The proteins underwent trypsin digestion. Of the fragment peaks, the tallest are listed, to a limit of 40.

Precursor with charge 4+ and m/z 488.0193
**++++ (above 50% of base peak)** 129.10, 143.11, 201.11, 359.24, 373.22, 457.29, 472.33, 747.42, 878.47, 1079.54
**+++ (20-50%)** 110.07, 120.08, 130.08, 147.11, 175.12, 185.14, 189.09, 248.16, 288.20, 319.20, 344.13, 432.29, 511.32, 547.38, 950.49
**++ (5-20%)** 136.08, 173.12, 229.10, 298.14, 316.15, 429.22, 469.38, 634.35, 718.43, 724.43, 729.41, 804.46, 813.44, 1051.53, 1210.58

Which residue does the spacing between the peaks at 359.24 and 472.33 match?
The separation is 113.09, consistent with leucine or isoleucine (L/I) at residue mass 113.08.

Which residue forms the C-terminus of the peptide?
R, that is, arginine.

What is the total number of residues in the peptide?
It has 17 residues.

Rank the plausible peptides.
{"KEIELAEHEMPGLIAIR": "firm, 99%"}

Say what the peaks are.
ion	m/z
y1	175.12
y2	288.20
y3	359.24
y4	472.33
b7	813.44
b8	950.49
b9	1079.54
b10	1210.58
immonium H	110.07

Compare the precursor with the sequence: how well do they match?
The m/z calculates to 488.0186, so the error is +1.5 ppm.

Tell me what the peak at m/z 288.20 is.
m/z 288.20 is assigned as y2, that is, the last 2 residues (IR), charge 1+.